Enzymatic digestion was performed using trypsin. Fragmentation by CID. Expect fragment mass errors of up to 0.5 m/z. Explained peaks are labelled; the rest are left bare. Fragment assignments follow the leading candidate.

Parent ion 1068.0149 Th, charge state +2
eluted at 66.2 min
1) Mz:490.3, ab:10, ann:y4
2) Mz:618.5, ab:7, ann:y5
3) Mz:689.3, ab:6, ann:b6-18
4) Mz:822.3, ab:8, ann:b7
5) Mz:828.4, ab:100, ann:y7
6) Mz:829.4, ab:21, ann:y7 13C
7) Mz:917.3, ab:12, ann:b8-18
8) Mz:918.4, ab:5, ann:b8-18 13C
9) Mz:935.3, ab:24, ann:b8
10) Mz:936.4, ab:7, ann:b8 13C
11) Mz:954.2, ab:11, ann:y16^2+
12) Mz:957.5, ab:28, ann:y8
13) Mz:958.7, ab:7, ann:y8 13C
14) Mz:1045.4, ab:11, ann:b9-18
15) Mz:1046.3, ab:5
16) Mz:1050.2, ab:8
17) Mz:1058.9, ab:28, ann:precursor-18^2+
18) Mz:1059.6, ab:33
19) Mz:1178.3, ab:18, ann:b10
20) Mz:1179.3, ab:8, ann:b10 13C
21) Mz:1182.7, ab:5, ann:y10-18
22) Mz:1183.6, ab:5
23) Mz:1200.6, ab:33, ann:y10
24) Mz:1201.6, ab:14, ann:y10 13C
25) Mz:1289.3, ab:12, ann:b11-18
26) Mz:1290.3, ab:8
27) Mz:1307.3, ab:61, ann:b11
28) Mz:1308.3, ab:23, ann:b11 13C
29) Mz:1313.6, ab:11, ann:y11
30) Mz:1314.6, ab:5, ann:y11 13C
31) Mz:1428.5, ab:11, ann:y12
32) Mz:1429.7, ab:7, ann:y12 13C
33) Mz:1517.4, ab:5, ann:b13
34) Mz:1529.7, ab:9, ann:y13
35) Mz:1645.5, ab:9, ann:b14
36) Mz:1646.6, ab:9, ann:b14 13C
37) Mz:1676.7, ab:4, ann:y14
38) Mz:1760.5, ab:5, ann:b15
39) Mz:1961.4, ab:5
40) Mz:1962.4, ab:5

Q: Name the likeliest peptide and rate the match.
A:
  VETEFTDIQDEPLQDSLR | secure, 99%

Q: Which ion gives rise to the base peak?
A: Identity of m/z 828.4: y7 - the last 7 residues (PLQDSLR), charge 1+.